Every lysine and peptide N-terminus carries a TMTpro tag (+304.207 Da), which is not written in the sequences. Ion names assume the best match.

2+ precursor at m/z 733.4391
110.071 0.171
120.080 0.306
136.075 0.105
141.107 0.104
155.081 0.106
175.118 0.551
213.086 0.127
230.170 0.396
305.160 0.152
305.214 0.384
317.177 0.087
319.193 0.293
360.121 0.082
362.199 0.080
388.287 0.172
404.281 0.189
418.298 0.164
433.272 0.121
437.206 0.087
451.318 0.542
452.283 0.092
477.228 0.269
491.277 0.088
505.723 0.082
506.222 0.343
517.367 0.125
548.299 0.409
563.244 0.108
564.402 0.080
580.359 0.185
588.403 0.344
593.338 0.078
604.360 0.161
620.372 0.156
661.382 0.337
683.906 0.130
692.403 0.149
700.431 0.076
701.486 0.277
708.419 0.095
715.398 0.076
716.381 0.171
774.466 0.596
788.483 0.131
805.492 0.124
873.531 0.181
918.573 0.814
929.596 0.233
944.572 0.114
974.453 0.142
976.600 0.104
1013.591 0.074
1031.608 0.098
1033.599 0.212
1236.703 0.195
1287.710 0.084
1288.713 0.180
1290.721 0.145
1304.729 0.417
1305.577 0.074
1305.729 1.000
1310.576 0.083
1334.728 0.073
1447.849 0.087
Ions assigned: 175.118 -> y1 +R, 593.338 -> y5, 692.403 -> y6 +V, 805.492 -> y7 +L, 918.573 -> y8 +L, 1033.599 -> y9 +D, 433.272 -> b1 +Q, 548.299 -> b2 +D, 661.382 -> b3 +L, 774.466 -> b4 +L, 873.531 -> b5 +V, 944.572 -> b6 +A, 1031.608 -> b7 +S, 305.160 -> y2-NH3, 1013.591 -> b7-H2O, 120.080 -> immonium F, 305.214 -> intact tag
Peptide: QDLLVASLFR, 99%
Calculated mass: 1464.8625 Da
Share of listed intensity explained: 36%
Bond coverage: 8 of 9
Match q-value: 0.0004
Source protein: Regulatory-associated protein of mTOR (Rptor, Q8K4Q0)
Residues: 339-348
Protein's organism: Mus musculus

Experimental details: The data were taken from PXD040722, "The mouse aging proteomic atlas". Sample origin: Mus musculus. Conditions of this sample: strain: C57BL/6J; genotype: wild type; mixed in run: ages 6, 15, 24 and 30 months. For digestion, trypsin was used. Acquisition instrument: Orbitrap Fusion Lumos.